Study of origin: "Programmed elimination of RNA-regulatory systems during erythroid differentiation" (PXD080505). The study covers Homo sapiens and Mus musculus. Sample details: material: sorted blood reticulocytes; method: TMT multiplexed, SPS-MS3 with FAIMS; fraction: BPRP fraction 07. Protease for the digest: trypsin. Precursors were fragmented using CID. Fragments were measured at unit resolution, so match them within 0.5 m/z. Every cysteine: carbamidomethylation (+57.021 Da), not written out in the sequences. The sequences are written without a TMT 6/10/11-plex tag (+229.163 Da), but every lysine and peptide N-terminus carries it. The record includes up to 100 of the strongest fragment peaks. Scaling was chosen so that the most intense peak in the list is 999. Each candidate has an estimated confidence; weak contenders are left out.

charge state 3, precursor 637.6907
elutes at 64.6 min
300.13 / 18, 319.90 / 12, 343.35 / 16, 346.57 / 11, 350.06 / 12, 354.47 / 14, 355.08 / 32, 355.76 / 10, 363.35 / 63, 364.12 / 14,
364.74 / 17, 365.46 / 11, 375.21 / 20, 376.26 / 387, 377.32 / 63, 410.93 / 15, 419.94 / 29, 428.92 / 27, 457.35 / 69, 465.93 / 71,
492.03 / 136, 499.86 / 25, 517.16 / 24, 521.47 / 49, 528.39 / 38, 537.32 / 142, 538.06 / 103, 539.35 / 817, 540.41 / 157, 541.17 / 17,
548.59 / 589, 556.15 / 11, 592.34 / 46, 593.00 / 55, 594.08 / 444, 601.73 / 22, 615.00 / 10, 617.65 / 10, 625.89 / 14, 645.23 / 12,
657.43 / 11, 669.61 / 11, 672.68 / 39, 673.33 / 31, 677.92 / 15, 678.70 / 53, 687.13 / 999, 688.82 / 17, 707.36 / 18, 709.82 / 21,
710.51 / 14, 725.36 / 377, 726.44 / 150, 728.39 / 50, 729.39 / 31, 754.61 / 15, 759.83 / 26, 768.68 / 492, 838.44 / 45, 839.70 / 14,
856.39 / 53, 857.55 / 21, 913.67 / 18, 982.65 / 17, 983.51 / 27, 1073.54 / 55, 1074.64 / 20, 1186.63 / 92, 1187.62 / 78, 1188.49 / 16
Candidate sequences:
#1 IVNTAQGCLWYK (99%)
Elemental formula: C82[13C]8H141N19[15N]2O22S
Calculated monoisotopic mass: 1910.0490 Da
Intensity explained: 72%
Species: Mus musculus
Measured neutral mass: 1910.050 Da
Order not shown by the fragments: I1-A5
Ion assignments:
363.35: y3^2
376.26: y1
377.32: y1+i
428.92: b6^2
457.35: b7^2
499.86: y5^2
537.32: b8^2
539.35: y2
540.41: y2+i
592.34: y7^2
594.08: b9^2
687.13: b10^2
725.36: y3
726.44: y3+i
728.39: b5
768.68: b11^2
856.39: b6
857.55: b6+i
1073.54: b8
1074.64: b8+i
1186.63: b9
1187.62: b9+i